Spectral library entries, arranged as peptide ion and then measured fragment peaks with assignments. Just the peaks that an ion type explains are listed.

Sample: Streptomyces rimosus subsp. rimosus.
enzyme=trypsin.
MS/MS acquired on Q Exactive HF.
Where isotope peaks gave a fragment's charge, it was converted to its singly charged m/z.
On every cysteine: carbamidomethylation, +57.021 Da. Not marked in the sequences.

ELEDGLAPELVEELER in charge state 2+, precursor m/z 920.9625
171.113 16 internal GL
175.119 51 y(1)
215.139 94 a(2)
225.124 50 b(2)-H2O
227.067 15 internal ED-H2O
227.103 16 internal PE
243.134 64 b(2)
245.077 20 internal ED
284.088 27 internal EDG-H2O
286.140 43 internal DGL
302.099 68 internal EDG
340.187 20 internal PEL
354.166 36 b(3)-H2O
357.178 14 internal DGLA
358.162 20 internal LED
372.177 15 b(3)
415.183 46 internal LEDG
417.247 30 y(3)
469.192 25 b(4)-H2O
526.215 96 b(5)-H2O
544.226 37 b(5)
546.290 41 y(4)
629.315 38 a(6)
639.298 23 b(6)-H2O
657.310 34 b(6)
675.332 56 y(5)
697.344 15 internal PELVEE
700.352 18 a(7)
710.336 18 b(7)-H2O
728.347 16 b(7)
774.400 54 y(6)
887.485 65 y(7)
1016.527 29 y(8)
1096.557 24 y(9)-NH3
1113.581 999 y(9)
1166.595 32 b(11)
1184.618 456 y(10)
1297.702 56 y(11)
1354.724 99 y(12)
1469.749 98 y(13)
1598.793 43 y(14)
Confidence: almost certain

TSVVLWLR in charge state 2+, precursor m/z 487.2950
72.082 736 imm(V)
74.061 164 a(1)
86.097 999 imm(L/I)
112.087 74 imm(R-NH3)
158.093 56 y(1)-NH3
159.092 67 imm(W)
161.092 99 a(2)
171.076 64 b(2)-H2O
175.120 497 y(1)
185.165 180 internal VL-CO
189.087 161 b(2)
213.160 71 internal VL
270.145 113 b(3)-H2O
474.284 145 y(3)
587.369 318 y(4)
686.436 372 y(5)
785.505 129 y(6)
Confidence: almost certain

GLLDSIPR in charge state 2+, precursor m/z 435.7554
70.066 379 imm(P)
86.097 999 imm(L/I)
112.088 22 imm(R-NH3)
143.118 293 a(2)
158.093 29 y(1)-NH3
171.113 170 b(2)
173.129 21 internal SI-CO
175.119 164 y(1)
183.114 15 internal SI-H2O
183.150 134 internal IP-CO
199.181 38 internal LL-CO
201.124 38 internal SI
211.144 54 internal IP
227.175 15 internal LL
229.117 31 internal LD
255.146 75 y(2)-NH3
272.173 55 y(2)
385.254 19 y(3)
472.288 208 y(4)
569.304 19 y(5)-H2O
587.316 205 y(5)
700.401 138 y(6)
Confidence: almost certain

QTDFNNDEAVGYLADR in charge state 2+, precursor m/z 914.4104
136.076 42 imm(Y)
175.119 397 y(1)
202.119 72 a(2)
212.104 155 b(2)-H2O
213.088 69 b(2)-NH3
230.114 139 b(2)
262.119 47 internal FN
290.146 90 y(2)
327.130 144 b(3)-H2O
328.112 62 b(3)-NH3
344.159 35 y(3)-NH3
345.141 96 b(3)
361.184 251 y(3)
474.201 47 b(4)-H2O
474.266 271 y(4)
475.188 60 b(4)-NH3
588.244 56 b(5)-H2O
589.228 44 b(5)-NH3
637.335 128 y(5)
694.354 999 y(6)
703.273 48 b(6)-NH3
793.423 458 y(7)
818.305 75 b(7)-NH3
864.460 449 y(8)
975.492 87 y(9)-H2O
993.503 442 y(9)
1108.530 420 y(10)
1205.551 91 y(11)-NH3
1222.573 389 y(11)
1319.594 107 y(12)-NH3
1336.618 469 y(12)
1483.688 262 y(13)
1598.714 287 y(14)
Confidence: almost certain